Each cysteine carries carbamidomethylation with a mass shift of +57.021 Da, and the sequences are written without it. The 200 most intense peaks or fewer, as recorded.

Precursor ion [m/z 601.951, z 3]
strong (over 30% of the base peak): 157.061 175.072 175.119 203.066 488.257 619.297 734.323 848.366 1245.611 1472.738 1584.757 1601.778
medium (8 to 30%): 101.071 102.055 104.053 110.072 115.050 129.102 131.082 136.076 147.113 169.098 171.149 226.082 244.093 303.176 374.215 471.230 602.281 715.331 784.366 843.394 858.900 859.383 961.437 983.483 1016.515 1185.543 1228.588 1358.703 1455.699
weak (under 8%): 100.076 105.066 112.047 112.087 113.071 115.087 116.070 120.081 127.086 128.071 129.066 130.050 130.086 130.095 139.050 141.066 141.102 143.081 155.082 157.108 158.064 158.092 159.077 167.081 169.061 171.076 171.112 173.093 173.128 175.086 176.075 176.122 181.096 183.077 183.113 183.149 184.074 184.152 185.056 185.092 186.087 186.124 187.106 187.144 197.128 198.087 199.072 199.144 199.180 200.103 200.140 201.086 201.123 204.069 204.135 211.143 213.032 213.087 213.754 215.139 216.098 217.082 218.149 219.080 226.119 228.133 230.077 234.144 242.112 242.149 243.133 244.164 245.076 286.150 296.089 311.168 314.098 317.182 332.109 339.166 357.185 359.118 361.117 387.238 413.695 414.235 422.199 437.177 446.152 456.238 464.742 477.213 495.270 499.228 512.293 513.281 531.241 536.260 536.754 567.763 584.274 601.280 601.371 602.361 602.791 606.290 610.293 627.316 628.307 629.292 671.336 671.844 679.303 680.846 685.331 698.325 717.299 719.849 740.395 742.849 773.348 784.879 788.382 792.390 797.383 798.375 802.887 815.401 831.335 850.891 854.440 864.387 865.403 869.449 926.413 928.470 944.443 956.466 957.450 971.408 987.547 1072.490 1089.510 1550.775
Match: SDENIRQLNDMNAQR - very strong, 99%
Modifications: none | Monoisotopic mass: 1802.8330 Da | Intensity explained: 64% | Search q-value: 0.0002
Fragment assignments: 175.119 -> y1; 303.176 -> y2; 374.215 -> y3; 488.257 -> y4; 619.297 -> y5; 734.323 -> y6; 848.366 -> y7; 1089.510 -> y9; 1245.611 -> y10; 1358.703 -> y11; 1472.738 -> y12; 1601.778 -> y13; 858.900 -> y14^2+; 203.066 -> b2; 332.109 -> b3; 446.152 -> b4; 715.331 -> b6; 843.394 -> b7; 422.199 -> b7^2+; 1185.543 -> b10; 157.108 -> y1-H2O; 158.092 -> y1-NH3; 286.150 -> y2-NH3; 357.185 -> y3-NH3; 471.230 -> y4-NH3; 717.299 -> y6-NH3; 831.335 -> y7-NH3; 1072.490 -> y9-NH3; 1228.588 -> y10-NH3; 671.336 -> y11-NH3^2+; 1455.699 -> y12-NH3; 1584.757 -> y13-NH3; 792.390 -> y13-H2O^2+; 185.056 -> b2-H2O; 314.098 -> b3-H2O; 584.274 -> b10-H2O^2+; 175.072 -> a2; 815.401 -> a7; 186.087 -> NA internal; 200.103 -> AQ internal; 200.140 -> NI-CO internal; 216.098 -> EN-CO internal; 217.082 -> DE-CO internal; 226.082 -> EN-H2O internal; 228.133 -> NI internal; 230.077 -> ND internal; 242.149 -> QL internal; 244.093 -> EN internal; 245.076 -> DE internal; 359.118 -> DEN internal; 361.117 -> NDM internal; 512.293 -> NIRQ internal; 101.071 -> immonium Q; 102.055 -> immonium E; 104.053 -> immonium M; 112.087 -> immonium R-NH3; 176.075 -> a2 isotope; 176.122 -> y1 isotope; 204.069 -> b2 isotope

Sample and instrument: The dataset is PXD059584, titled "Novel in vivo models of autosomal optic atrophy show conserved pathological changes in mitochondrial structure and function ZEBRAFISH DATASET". The sample was prepared from Danio rerio. Conditions of this sample: material: larval heads. Digest: trypsin. Instrument used: Q Exactive. Multiply charged fragments may be listed at their singly charged m/z, since the data were charge-deconvoluted.